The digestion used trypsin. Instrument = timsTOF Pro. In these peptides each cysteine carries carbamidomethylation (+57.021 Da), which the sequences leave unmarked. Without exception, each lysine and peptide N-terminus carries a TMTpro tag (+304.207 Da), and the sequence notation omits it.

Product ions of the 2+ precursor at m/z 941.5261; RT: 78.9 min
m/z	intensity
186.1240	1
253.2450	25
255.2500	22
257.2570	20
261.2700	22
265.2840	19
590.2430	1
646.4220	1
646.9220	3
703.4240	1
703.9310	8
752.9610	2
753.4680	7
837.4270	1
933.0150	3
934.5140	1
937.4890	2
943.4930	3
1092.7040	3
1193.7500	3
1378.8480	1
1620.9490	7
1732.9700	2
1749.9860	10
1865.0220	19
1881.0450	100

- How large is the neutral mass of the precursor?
  Computed: 1881.038 Da. Method: (m/z − 1.00728) × 2.

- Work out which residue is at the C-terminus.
  Asparagine, i.e. N.

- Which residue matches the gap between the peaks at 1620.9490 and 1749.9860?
  That is a gap of 129.0370, so it matches glutamate (E) (residue mass 129.0426).

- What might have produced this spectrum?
  KNLQTVNVDEN 99%

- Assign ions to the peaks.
  * 590.2430 = y5
* 646.9220 = b6²⁺
* 703.9310 = b7²⁺
* 753.4680 = b8²⁺
* 933.0150 = precursor-NH3²⁺
* 1092.7040 = b4
* 1193.7500 = b5
* 1620.9490 = b9
* 1732.9700 = b10-NH3
* 1749.9860 = b10

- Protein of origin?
  Large ribosomal subunit protein eL31 (A0A8C2LKF9), residues 114 to 124; the same sequence is also encoded elsewhere (other genes: 6).